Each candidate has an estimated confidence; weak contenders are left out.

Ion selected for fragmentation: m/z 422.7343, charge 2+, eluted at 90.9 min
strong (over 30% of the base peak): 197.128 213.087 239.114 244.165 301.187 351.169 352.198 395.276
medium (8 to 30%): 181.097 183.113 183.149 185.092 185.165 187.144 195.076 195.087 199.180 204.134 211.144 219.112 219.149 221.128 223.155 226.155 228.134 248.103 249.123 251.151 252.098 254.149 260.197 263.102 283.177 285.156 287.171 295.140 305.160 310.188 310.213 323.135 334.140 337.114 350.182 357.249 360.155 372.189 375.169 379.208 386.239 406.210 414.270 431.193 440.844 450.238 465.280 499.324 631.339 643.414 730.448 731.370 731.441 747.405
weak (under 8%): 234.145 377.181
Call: PDFALPGK (fairly confident)
Elemental formula: C40H61N9O11
Cleavages seen: 6 of 7
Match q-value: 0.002
Peptide ends: one end was not made by the enzyme
Interpreted peaks: a_2 185.092; b_2-H2O 195.076; y_2 204.134; b_2 213.087; y_3-H2O 283.177; y_3 301.187; b_3 360.155; y_4 414.270; b_4 431.193; y_7 747.405

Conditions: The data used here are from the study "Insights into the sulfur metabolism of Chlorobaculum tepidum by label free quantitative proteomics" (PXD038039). The sample was obtained from Chlorobaculum tepidum TLS. Sample details: material: whole cell lysate; time: 40 hours post incubation. Protein cleavage by trypsin. For these spectra the fragmentation method was HCD.